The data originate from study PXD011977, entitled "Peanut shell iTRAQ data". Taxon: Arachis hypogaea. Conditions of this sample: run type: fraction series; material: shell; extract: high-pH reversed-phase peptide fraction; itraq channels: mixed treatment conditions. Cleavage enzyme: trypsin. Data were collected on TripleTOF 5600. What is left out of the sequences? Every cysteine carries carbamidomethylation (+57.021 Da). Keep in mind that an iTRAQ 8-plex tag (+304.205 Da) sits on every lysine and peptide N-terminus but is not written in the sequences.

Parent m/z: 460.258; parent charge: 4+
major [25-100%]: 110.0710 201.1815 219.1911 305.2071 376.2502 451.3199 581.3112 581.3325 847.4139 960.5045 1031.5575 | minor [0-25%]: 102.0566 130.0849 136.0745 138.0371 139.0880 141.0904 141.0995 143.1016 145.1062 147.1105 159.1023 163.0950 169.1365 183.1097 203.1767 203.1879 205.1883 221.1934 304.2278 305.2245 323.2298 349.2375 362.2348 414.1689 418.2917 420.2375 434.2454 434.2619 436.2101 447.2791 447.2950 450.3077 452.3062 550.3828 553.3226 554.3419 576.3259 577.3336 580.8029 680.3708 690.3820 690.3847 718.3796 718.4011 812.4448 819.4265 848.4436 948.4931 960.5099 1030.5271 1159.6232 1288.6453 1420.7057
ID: EFHELAQEVK, probability 90%
Molecular formula: C69[13C]14H132N20[15N]2O24
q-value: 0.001
Order not fixed by the main ion series: none
Assignments: 451.3199 (y1) | 110.0710 (immonium H) | 847.4139 (b4) | 581.3325 (b2) | 1031.5575 (b6) | 434.2619 (b1) | 718.3796 (b3) | 550.3828 (y2) | 819.4265 (a4) | 1288.6453 (b8) | 102.0566 (immonium E) | 960.5099 (b5) | 553.3226 (a2) | 1159.6232 (b7) | 690.3847 (a3)